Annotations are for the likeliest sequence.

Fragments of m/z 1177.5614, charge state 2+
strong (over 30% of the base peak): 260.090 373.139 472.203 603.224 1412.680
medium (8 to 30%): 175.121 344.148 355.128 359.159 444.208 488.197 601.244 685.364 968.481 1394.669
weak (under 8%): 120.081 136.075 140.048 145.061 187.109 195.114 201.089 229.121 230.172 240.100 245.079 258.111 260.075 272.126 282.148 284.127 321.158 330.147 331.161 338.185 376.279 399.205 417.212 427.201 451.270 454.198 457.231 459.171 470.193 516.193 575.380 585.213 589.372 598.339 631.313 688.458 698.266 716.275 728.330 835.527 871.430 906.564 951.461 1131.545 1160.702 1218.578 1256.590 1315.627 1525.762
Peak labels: 175.121 y1, 338.185 y2, 451.270 y3, 598.339 y4, 685.364 y5, 871.430 y7, 968.481 y8, 1131.545 y9, 1218.578 y10, 1315.627 y11, 1412.680 y12, 1525.762 y13, 201.089 b2, 258.111 b3, 373.139 b4, 472.203 b5, 601.244 b6, 716.275 b7, 321.158 y2-NH3, 951.461 y8-NH3, 1394.669 y12-H2O, 240.100 b3-H2O, 355.128 b4-H2O, 454.198 b5-H2O, 698.266 b7-H2O, 444.208 a5, 145.061 internal SG, 195.114 internal PP, 245.079 internal ED, 260.090 internal SGD, 272.126 internal GDV, 284.127 internal PGE, 457.231 internal VEDI, 459.171 internal DVED, 631.313 internal PGESFL, 120.081 Imm-F, 136.075 Imm-Y
Rank 1: [+42.0106]-ASGDVEDIIPPSYPGESFLYR
Confidence: firm, 99%
Modified residues: acetylation on the N-terminus
Chemical formula: C107H156N24O36
Error: -1.3 ppm
Matched intensity: 71%
Cleavages seen: 18 of 20
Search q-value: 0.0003
From protein: Mitochondrial carrier protein (NEMVEDRAFT_v1g210708, A7SDS4)
Protein positions: 2-22
Precursor neutral mass: 2353.108 Da
Stretches of unproven order: A1-S2, G15-E16

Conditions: The sample was sourced from Nematostella vectensis. Recorded for this sample: material: decellularized mesoglea (extracellular matrix). Digested with trypsin. These spectra were measured on Q Exactive.